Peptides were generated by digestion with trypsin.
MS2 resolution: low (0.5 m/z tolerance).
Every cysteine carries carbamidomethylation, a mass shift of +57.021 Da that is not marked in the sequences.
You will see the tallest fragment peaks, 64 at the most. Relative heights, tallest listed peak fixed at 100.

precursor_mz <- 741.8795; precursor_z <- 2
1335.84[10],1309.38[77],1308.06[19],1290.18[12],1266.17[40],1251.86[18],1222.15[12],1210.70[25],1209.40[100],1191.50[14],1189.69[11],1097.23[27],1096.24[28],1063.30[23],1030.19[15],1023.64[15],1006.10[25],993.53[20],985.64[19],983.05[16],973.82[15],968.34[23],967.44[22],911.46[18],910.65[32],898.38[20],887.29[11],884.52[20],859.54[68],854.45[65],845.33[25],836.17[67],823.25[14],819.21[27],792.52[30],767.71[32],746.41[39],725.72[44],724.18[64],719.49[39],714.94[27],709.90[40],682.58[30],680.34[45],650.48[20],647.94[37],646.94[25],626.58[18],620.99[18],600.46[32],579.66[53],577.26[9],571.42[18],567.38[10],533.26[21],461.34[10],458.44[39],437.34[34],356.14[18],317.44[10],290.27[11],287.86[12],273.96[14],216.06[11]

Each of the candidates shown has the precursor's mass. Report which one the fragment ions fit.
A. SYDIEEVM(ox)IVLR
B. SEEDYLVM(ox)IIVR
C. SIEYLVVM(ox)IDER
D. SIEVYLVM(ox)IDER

The peptide is SEEDYLVM(ox)IIVR (B).

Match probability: 0.99
Annotated peaks: y2 at 273.96 | y6 at 746.41 | b7 at 836.17 | y7 at 859.54 | b9 at 1096.24 | b10-H2O at 1191.50 | b10 at 1209.40